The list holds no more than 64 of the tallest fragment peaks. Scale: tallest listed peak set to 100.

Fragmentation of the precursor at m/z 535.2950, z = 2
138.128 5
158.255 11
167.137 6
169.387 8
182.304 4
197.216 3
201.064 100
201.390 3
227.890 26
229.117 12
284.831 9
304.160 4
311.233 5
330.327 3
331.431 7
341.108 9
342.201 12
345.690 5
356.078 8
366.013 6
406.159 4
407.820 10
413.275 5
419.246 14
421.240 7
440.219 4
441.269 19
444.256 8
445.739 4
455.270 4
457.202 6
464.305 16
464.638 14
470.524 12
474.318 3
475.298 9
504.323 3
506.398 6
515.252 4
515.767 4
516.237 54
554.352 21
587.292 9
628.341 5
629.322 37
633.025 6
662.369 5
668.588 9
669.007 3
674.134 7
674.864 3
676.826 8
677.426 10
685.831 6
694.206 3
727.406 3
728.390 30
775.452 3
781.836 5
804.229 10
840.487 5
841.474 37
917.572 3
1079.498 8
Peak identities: 229.117 is b(2), 304.160 is y(2), 342.201 is b(3), 413.275 is a(4), 421.240 is y(7)²⁺, 441.269 is b(4), 516.237 is y(4), 554.352 is b(5), 629.322 is y(5), 728.390 is y(6), 841.474 is y(7)
Best candidate: VEIVLPN[+0.9840]ER
Reliability: very likely
Modifications: deamidation on N7 | Monoisotopic mass: 1068.5815 Da | Precursor mass error: -5.7 ppm | Share of listed intensity explained: 34% | Bonds covered: 5 of 8 | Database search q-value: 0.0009 | Precursor neutral mass: 1068.575 Da | Stretches of unproven order: V1-E2, P6-N7, E8-R9

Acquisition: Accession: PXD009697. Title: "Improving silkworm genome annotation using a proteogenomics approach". The sample was sourced from Bombyx mori. Proteins extracted, separated by SDS-PAGE, in-gel digested; peptides analysed by shotgun nanoflow LC-MS/MS on an Ettan MDLC system coupled to an LTQ-Orbitrap. Digestion enzyme: trypsin. Instrument for these spectra: LTQ Orbitrap.